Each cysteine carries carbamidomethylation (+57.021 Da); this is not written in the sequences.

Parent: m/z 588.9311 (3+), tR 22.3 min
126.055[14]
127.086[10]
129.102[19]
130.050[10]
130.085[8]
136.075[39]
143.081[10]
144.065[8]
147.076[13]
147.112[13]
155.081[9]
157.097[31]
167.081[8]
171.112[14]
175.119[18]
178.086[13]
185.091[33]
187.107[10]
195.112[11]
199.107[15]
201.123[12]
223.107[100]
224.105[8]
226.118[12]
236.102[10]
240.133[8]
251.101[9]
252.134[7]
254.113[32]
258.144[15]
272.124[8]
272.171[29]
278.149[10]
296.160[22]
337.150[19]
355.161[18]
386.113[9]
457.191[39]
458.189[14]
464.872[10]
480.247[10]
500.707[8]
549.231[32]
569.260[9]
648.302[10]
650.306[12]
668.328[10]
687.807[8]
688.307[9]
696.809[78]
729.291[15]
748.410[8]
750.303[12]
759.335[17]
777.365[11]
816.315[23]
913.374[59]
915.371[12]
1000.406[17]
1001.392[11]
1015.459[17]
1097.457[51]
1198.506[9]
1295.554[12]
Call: SPSTPPTPSPSCCHPR (firm)
Modified residues: only the fixed ones; Molecular formula: C72H113N23O25S2; Calculated monoisotopic mass: 1763.7719 Da; Precursor mass error: -0.3 ppm; Intensity explained: 56%; Backbone bonds with an ion: 13 of 15; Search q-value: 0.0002; Protein match: Immunoglobulin heavy constant alpha 1 (IGHA1, P01876); Protein's organism: Homo sapiens; Precursor neutral mass: 1763.771 Da; Order not fixed by the main ion series: S1-P2, C13-H14
Annotated peaks: a2 (157.097), b2-H2O (167.081), int(TP-CO) (171.112), y1 (175.119), b2 (185.091), int(PP) (195.112), int(TP) (199.107), b3-H2O (254.113), b3 (272.124), y2 (272.171), int(TPP-H2O) (278.149), int(TPP) (296.160), b4-H2O (355.161), y7++ (457.191), int(PSTPP) (480.247), y8++ (500.707), y9++ (549.231), y4 (569.260), b7-H2O (650.306), b7 (668.328), y12-H2O++ (687.807), y12-H2O++ iso1 (688.307), y12++ (696.809), y5 (729.291), y6 (816.315), y7 (913.374), y8 (1000.406), y9 (1097.457), y10 (1198.506), y11 (1295.554)

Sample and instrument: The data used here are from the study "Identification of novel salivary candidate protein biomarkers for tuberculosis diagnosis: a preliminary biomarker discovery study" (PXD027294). Organism(s): Homo sapiens. The sample: material: saliva. Digestion: trypsin. Instrument used: Q Exactive. Fragmentation used: HCD.